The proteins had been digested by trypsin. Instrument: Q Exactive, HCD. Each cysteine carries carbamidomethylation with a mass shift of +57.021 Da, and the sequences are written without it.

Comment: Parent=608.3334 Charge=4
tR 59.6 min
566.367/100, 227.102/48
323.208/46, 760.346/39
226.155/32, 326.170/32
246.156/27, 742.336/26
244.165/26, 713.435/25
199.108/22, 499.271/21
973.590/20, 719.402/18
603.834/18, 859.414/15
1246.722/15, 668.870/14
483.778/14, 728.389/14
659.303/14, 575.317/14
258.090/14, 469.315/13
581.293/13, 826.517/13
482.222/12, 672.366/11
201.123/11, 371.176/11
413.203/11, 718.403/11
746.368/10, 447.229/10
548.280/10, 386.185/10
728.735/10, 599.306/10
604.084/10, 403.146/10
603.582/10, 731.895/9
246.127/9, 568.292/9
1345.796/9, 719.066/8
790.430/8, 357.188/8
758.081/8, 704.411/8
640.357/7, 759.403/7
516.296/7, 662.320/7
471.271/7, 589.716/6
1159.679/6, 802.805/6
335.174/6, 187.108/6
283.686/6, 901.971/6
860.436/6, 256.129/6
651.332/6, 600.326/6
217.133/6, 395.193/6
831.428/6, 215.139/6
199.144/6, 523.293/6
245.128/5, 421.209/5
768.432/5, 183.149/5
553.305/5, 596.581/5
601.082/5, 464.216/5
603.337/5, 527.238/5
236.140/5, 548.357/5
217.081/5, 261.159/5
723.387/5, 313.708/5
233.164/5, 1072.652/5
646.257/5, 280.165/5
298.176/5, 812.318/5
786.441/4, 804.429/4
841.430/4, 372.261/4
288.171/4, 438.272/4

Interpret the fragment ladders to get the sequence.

A neutral mass of 2429.304 Da follows from the precursor at m/z 608.3334 with charge 4+.

The y-ion series, read from the C-terminus, with a start of 19.018 (water plus a proton):
y2 244.165: +225.147 = a mass that would fit K + P
y3 372.261: +128.096 = K
y4 469.315: +97.054 = P
y5 566.367: +97.052 = P
y6 713.435: +147.068 = F
y7 826.517: +113.082 = L/I
y8 973.590: +147.073 = F
y9 1072.652: +99.062 = V
y10 1159.679: +87.027 = S
y11 1246.722: +87.043 = S
y12 1345.796: +99.074 = V
Mass difference, last y ion to MH+: 1084.52 = a gap that this step does not resolve

b ions in order from the N-terminus, measured from a proton (1.007):
b2 226.155: +225.148 = a mass that would fit K + P
b3 386.185: +160.030 = C(+57.02)
b4 499.271: +113.086 = L/I
b5 659.303: +160.032 = C(+57.02)
b6 760.346: +101.043 = T
b7 859.414: +99.068 = V

Across the two ladders, b 859.414 to the complement of y 1345.796: 226.11 = a mass that would fit E + P

So far the sequence reads (225.148 Da)CLCTV(226.11 Da)VSSVFLFPPK(225.147 Da), with masses in place of the unread parts. Read L as L or I.

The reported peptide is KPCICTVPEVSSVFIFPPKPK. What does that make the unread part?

- KP: calculated 225.148, observed 225.148
- PE: calculated 226.095, observed 226.11
- PK: calculated 225.148, observed 225.147
Whole peptide: calculated 2429.285 Da, measured 2429.304.

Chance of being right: 99%
Assignments:
244.165  y2
372.261  y3
469.315  y4
566.367  y5
283.686  y5++
713.435  y6
826.517  y7
973.590  y8
1072.652  y9
1159.679  y10
1246.722  y11
1345.796  y12
786.441  y14++
226.155  b2
386.185  b3
499.271  b4
659.303  b5
760.346  b6
859.414  b7
742.336  b6-H2O
421.209  b7-H2O++
471.271  a4
603.834  precursor-H2O++++
280.165  internal TVP-H2O
298.176  internal TVP
323.208  internal PPK
326.170  internal VPE
371.176  internal PCI
413.203  internal PEVS
599.306  internal PEVSSV
604.084  precursor-H2O++++ M+1